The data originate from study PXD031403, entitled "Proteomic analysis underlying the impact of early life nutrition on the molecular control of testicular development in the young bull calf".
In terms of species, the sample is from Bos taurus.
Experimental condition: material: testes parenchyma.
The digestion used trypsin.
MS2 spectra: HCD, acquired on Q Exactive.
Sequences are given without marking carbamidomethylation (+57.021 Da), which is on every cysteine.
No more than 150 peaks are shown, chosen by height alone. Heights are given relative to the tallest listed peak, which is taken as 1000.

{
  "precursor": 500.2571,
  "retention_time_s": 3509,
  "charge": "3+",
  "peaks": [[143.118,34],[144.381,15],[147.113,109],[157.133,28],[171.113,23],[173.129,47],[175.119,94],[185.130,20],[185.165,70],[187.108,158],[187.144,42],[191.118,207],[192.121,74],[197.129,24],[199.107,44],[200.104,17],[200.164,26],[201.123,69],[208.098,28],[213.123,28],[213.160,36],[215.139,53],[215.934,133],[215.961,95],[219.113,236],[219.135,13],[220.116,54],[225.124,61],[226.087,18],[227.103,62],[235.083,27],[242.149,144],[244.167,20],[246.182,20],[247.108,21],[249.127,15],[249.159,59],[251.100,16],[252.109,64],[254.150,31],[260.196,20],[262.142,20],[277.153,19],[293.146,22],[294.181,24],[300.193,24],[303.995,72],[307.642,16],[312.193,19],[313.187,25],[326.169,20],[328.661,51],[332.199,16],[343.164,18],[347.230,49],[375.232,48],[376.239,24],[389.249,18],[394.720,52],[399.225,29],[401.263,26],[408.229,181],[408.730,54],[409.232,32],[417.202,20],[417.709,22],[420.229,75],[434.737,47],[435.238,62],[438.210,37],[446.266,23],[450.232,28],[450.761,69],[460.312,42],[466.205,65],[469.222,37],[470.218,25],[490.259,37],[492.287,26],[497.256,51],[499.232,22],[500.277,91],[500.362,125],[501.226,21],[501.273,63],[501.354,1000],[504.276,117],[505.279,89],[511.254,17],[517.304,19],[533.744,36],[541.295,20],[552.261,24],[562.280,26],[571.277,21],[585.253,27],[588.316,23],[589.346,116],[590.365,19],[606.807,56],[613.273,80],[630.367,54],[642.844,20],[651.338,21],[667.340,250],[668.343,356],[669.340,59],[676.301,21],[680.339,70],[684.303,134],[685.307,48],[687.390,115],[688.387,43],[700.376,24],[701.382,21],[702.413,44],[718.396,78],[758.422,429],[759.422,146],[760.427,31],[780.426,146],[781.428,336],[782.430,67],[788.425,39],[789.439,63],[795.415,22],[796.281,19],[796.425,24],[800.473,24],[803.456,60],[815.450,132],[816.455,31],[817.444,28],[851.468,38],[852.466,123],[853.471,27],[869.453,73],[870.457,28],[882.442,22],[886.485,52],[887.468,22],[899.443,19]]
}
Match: DVNHFAPEELTVK (near certain)
Elemental formula: C67H103N17O22
Share of listed intensity explained: 18%
Cleavages seen: 8 of 12
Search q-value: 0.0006
Neutral mass: 1497.749 Da
Residues whose order the peaks leave open: D1-H4
What each peak is: [(147.113, "y1"), (187.108, "a2"), (246.182, "y2"), (347.230, "y3"), (399.225, "y7-H2O²⁺"), (408.229, "y7²⁺"), (408.730, "y7²⁺ M+1"), (409.232, "y7²⁺ M+2"), (434.737, "y8-H2O²⁺"), (435.238, "y8-NH3²⁺"), (438.210, "a4"), (460.312, "y4"), (466.205, "b4"), (470.218, "int(NHFA)"), (613.273, "b5"), (669.340, "int(PEELTV)"), (684.303, "b6"), (685.307, "b6 M+1"), (718.396, "y6"), (815.450, "y7"), (816.455, "y7 M+1"), (869.453, "y8-NH3"), (870.457, "y8-NH3 M+1"), (886.485, "y8")]